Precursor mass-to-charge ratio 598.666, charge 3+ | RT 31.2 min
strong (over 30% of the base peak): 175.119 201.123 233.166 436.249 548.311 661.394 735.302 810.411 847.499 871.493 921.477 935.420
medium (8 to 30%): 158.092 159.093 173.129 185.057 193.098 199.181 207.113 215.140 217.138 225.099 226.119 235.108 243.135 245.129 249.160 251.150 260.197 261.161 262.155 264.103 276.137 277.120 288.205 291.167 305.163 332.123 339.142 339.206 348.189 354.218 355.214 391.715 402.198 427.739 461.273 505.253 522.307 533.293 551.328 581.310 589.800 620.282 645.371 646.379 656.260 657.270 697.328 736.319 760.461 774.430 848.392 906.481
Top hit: NPNKNELLPQILESGK
How sure: 0.90
PTMs: none | Calculated monoisotopic mass: 1792.9683 Da | Share of listed intensity explained: 22% | Bond coverage: 7 of 15 | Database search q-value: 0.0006 | Measured neutral mass: 1792.976 Da
Fragment assignments:
y8	871.493
y8++	436.249
b7	810.411
y5	533.293
y6	646.379
y3	291.167
y7	774.430
b6	697.328
y8-NH3++	427.739
y4-H2O	402.198
int. LPQ	339.206
Looks chimeric with: FISLDDGWSR/2 at m/z 598.29, with y1 175.119, b2 261.161, b4 461.273, y4 505.253, y5 620.282, y6 735.302, y7 848.392, y8 935.420

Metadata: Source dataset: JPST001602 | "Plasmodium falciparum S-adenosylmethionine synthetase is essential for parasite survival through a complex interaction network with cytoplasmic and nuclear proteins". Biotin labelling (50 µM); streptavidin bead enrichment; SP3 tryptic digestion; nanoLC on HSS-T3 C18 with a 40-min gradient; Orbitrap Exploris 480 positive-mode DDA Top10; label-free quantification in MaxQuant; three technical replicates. Sample details: organism: Plasmodium falciparum; strain: NF54; extract: streptavidin pull-down of biotinylated proteins; method: nanoLC-MS/MS Orbitrap Exploris 480 DDA positive mode. Enzymatic digestion was performed using trypsin. Acquired with HCD fragmentation.